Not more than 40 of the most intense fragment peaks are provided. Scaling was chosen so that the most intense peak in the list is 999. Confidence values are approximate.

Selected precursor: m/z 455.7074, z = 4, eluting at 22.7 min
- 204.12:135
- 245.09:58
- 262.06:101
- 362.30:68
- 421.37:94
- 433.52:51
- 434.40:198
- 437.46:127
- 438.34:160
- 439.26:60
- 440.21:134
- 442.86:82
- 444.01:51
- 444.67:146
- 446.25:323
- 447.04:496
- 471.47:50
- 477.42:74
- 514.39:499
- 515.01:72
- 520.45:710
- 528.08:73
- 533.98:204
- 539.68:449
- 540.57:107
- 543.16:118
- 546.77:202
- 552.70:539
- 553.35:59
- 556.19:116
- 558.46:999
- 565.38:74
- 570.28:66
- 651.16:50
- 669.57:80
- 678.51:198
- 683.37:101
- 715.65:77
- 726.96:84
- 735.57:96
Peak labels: 204.12 (y2 +GK); 543.16 (y5 +HSD); 421.37 (y8^2 +NAL); 434.40 (y12^3); 520.45 (y14^3 +EE); 262.06 (b2 +FN); 539.68 (b14^3); 245.09 (b2-NH3); 558.46 (y15^3 or b15^3)
Proposed peptide: FNEETDKDNALHSDGK 95%
Chemical formula: C75H114N22O31
Calculated monoisotopic mass: 1818.8020 Da
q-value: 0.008
Observed mass: 1818.800 Da

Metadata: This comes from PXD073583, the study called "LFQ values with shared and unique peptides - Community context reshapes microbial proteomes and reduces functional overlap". Sample conditions: medium: YCFA medium. Digestion protease: trypsin. How were the ions fragmented? By CID. The fragment scans are low resolution (about ±0.5 m/z).